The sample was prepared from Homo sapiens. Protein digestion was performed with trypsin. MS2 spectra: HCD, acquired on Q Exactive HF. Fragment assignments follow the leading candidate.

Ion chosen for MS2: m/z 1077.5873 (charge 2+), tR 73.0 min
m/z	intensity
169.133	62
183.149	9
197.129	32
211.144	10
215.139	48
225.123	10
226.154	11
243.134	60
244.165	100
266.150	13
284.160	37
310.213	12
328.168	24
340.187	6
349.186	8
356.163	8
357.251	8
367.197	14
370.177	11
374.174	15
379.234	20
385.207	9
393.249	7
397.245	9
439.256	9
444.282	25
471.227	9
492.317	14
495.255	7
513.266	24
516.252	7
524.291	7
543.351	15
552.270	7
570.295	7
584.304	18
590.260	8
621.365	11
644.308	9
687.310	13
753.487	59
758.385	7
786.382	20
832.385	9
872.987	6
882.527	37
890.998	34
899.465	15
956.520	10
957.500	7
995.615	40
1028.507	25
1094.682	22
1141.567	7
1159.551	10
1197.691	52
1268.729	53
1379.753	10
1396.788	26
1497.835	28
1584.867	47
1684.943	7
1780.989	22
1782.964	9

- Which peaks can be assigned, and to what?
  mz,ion
244.165,y2
357.251,y3
444.282,y4
543.351,y5
753.487,y7
882.527,y8
995.615,y9
1094.682,y10
1197.691,y11
1268.729,y12
1396.788,y13
1497.835,y14
1584.867,y15
1780.989,y17
890.998,y17(2+)
956.520,y18(2+)
243.134,b2
374.174,b3
471.227,b4
570.295,b5
1159.551,b11
226.154,y2-H2O
1379.753,y13-NH3
225.123,b2-H2O
356.163,b3-H2O
215.139,a2
169.133,int(PV-CO)
183.149,int(PI-CO)
197.129,int(PV)
211.144,int(PI)
266.150,int(PVS-H2O)
284.160,int(PVS)
310.213,int(PIV)
328.168,int(MPV)
340.187,int(IEP)
385.207,int(PVST)
397.245,int(PIVS)
439.256,int(VIEP)
513.266,int(PVSTQ)
584.304,int(PVSTQA)

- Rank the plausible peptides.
  EIMPVSTQACVIEPIVSIPK [high]

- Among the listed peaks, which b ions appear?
  b2, b3, b4, b5 and b11.

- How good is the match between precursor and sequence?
  The theoretical value, m/z 1077.5811, yields a relative error of +5.8 ppm.